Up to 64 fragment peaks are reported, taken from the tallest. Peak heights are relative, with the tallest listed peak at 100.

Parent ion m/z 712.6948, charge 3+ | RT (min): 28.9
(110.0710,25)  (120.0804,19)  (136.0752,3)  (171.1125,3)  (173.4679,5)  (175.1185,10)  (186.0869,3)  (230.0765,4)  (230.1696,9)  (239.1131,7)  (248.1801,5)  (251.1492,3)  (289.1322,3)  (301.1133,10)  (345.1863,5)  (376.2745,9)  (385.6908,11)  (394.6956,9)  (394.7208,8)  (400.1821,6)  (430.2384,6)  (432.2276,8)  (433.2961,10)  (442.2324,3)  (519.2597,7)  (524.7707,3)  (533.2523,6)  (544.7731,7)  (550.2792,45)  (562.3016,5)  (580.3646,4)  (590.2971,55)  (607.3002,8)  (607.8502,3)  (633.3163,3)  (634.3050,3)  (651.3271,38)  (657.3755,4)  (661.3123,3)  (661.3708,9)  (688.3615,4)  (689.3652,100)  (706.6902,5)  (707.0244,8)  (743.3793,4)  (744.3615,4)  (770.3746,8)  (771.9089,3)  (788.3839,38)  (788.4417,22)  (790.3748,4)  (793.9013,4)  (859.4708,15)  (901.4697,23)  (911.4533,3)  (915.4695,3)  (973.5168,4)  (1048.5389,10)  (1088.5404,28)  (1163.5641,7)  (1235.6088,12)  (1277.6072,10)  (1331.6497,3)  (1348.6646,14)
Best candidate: (+229.16)-SDSAVVANDFLHTPFMR
ID confidence: 0.99
Mods: a TMT 6/10/11-plex tag on the N-terminus; Calculated monoisotopic mass: 2135.0673 Da; Share of listed intensity explained: 82%; Backbone bonds with an ion: 13 of 16; From protein: Mitochondrial 2-oxoglutarate/malate carrier protein (CTHT_0042630, G0SAK7); Order not fixed by the main ion series: V6-A7, P14-M16
Identified fragments:
(110.0710,25)(imm H)  (120.0804,19)(imm F)  (136.0752,3)(?)  (171.1125,3)(int(AV))  (173.4679,5)(?)  (175.1185,10)(y1)  (186.0869,3)(int(AN))  (230.0765,4)(int(ND))  (230.1696,9)(intact tag)  (239.1131,7)(int(HT))  (248.1801,5)(?)  (251.1492,3)(int(LH))  (289.1322,3)(y2-NH3)  (301.1133,10)(int(AND))  (345.1863,5)(?)  (376.2745,9)(?)  (385.6908,11)(y6-H2O++)  (394.6956,9)(y6++)  (394.7208,8)(?)  (400.1821,6)(int(VAND))  (430.2384,6)(?)  (432.2276,8)(b2)  (433.2961,10)(?)  (442.2324,3)(y7-H2O++)  (519.2597,7)(b3)  (524.7707,3)(y8++)  (533.2523,6)(y4-NH3)  (544.7731,7)(?)  (550.2792,45)(y4)  (562.3016,5)(a4)  (580.3646,4)(?)  (590.2971,55)(b4)  (607.3002,8)(y16+++)  (607.8502,3)(?)  (633.3163,3)(y5-H2O)  (634.3050,3)(y5-NH3)  (651.3271,38)(y5)  (657.3755,4)(?)  (661.3123,3)(?)  (661.3708,9)(a5)  (688.3615,4)(?)  (689.3652,100)(b5)  (706.6902,5)(precursor-H2O+++)  (707.0244,8)(precursor-NH3+++)  (743.3793,4)(b12++)  (744.3615,4)(?)  (770.3746,8)(y6-H2O)  (771.9089,3)(?)  (788.3839,38)(y6)  (788.4417,22)(?)  (790.3748,4)(?)  (793.9013,4)(b13++)  (859.4708,15)(b7)  (901.4697,23)(y7)  (911.4533,3)(?)  (915.4695,3)(?)  (973.5168,4)(b8)  (1048.5389,10)(y8)  (1088.5404,28)(b9)  (1163.5641,7)(y9)  (1235.6088,12)(b10)  (1277.6072,10)(y10)  (1331.6497,3)(?)  (1348.6646,14)(?)

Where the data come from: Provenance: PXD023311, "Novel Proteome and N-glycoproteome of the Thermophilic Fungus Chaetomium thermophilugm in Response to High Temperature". Sample origin: Thermochaetoides thermophila. Conditions of this sample: strain: CGMCC 3.17990; material: mycelium; medium: CCM medium; time: 3 days growth; temperature: 30, 50 and 55 °C mixed in one TMT set; fraction: 8. The enzyme used for digestion was trypsin. The fragmentation method was HCD, and the measurements were made on Q Exactive Plus.